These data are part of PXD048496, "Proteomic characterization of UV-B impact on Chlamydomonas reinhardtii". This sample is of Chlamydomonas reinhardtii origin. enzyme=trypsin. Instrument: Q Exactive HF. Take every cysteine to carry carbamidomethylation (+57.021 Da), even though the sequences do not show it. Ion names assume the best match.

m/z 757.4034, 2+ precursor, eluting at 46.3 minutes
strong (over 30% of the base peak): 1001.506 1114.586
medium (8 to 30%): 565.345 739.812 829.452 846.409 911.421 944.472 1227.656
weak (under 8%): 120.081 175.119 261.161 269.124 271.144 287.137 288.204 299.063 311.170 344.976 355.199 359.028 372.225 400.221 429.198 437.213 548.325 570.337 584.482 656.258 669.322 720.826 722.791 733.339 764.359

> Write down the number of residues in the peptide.
15 residues long.

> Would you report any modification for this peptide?
No reportable modification.

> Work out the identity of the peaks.
y1 +R 175.119 | y5 565.345 | y7 +YT 829.452 | y8 +D 944.472 | y9 +G 1001.506 | y10 +L 1114.586 | y11 +L 1227.656 | b4 287.137 | b5 +L 400.221 | y5-NH3 548.325 | b4-H2O 269.124 | a5 372.225

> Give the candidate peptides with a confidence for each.
GASALLGDYTPPPVR (0.99)

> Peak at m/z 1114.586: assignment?
Identity of m/z 1114.586: y10 - the last 10 residues (LGDYTPPPVR), charge 1+.